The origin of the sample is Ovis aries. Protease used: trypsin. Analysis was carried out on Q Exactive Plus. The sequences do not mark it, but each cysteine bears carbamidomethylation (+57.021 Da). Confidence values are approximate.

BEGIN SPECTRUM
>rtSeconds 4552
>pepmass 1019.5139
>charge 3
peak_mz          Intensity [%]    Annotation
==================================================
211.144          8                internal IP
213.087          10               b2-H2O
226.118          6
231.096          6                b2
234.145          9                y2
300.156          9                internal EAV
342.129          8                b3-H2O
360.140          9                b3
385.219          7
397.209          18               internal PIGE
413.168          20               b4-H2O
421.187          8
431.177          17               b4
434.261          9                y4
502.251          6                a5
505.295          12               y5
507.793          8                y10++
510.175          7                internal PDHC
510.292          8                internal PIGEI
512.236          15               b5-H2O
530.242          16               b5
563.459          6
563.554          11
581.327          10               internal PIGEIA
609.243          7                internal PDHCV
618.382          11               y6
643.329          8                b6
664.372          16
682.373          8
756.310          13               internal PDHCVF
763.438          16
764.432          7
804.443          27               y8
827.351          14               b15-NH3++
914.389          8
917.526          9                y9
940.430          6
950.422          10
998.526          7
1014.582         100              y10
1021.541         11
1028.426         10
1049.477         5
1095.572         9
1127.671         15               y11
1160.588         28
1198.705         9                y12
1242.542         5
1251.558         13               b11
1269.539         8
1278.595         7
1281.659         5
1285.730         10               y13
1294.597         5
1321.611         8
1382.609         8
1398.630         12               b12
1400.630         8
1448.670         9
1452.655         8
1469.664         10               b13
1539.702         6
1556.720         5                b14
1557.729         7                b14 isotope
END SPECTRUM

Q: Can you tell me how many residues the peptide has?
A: Peptide length = 29 residues.

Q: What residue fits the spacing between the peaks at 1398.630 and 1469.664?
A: The gap equals 71.034 and corresponds to alanine (A), which has a residue mass of 71.037.

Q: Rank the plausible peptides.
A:
* ETEAVIPDHCVFASNTSALPIGEIATVSK, probability 99%

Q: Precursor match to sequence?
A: We calculate m/z 1019.5130, so the error is +0.9 ppm.

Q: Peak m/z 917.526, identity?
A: At m/z 917.526: y9, corresponding to the last 9 residues (IGEIATVSK), charge 1+.

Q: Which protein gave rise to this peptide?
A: Trifunctional enzyme subunit alpha, mitochondrial (HADHA, B6UV59), residues 461 to 489.